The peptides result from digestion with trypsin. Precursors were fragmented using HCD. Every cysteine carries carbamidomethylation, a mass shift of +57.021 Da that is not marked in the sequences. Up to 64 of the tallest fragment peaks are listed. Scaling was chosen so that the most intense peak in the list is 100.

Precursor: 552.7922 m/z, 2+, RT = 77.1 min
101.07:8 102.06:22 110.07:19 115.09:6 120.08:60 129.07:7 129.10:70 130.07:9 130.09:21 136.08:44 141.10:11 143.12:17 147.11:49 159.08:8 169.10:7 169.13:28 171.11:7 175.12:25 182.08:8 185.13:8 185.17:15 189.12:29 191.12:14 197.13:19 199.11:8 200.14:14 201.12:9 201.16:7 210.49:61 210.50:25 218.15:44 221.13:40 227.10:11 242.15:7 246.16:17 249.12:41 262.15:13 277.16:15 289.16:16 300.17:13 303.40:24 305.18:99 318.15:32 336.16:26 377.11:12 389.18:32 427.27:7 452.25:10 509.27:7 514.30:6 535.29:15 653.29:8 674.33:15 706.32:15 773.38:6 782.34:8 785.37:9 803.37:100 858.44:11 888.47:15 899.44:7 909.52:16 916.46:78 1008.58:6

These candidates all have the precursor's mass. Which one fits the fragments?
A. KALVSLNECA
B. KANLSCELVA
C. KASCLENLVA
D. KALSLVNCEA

Selected: B, KANLSCELVA.

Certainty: 0.99
Peaks accounted for:
  189.12 y2
  200.14 b2
  427.27 b4
  514.30 b5
  674.33 b6
  803.37 b7
  916.46 b8
  171.11 y2-H2O
  785.37 b7-H2O
  899.44 b8-NH3
  888.47 a8
  102.06 E immonium